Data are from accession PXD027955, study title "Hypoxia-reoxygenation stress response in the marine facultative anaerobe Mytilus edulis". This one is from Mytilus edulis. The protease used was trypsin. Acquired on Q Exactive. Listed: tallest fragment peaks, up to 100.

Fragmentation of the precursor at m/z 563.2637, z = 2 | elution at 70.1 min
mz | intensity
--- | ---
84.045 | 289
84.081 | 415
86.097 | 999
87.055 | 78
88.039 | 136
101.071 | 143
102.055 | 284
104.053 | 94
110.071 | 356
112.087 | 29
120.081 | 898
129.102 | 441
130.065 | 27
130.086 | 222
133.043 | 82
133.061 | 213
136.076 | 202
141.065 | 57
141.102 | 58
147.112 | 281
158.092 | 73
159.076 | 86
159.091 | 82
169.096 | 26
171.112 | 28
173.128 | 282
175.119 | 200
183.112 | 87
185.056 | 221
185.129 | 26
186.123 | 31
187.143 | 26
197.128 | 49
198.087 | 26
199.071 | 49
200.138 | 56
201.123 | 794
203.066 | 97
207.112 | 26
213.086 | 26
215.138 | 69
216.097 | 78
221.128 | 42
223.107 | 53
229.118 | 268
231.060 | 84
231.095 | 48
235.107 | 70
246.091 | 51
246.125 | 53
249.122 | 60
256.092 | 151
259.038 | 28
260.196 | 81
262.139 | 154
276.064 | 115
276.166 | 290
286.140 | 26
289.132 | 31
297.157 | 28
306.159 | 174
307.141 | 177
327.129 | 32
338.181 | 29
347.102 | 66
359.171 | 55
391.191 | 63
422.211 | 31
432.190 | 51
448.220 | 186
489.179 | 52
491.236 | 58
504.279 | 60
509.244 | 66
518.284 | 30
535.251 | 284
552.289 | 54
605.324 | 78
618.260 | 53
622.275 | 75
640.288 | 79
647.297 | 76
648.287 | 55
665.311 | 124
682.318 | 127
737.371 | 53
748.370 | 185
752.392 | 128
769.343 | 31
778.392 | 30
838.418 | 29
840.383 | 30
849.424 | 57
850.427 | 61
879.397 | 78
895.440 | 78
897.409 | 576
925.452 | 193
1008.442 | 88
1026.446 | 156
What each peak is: 147.112 (y1 +K); 262.139 (y2 +D); 448.220 (y3 +W); 535.251 (y4 +S); 682.318 (y5 +F); 840.383 (y7 +GT); 897.409 (y8 +G); 1026.446 (y9 +E); 229.118 (b2 +VE); 286.140 (b3 +G); 129.102 (y1-H2O); 130.086 (y1-NH3); 879.397 (y8-H2O); 1008.442 (y9-H2O); 201.123 (a2); 198.087 (internal GGT-H2O); 216.097 (internal GGT); 84.045 (imm. E-H2O); 84.081 (imm. K-NH3); 88.039 (imm. D); 102.055 (imm. E); 120.081 (imm. F); 159.091 (imm. W)
Hits:
1. VEGGTFSWDK (99%)
PTMs: none
Theoretical neutral mass: 1124.5138 Da
Precursor error: -0.9 ppm
Explained intensity: 45%
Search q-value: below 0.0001
Residues the ladder does not order: G4-T5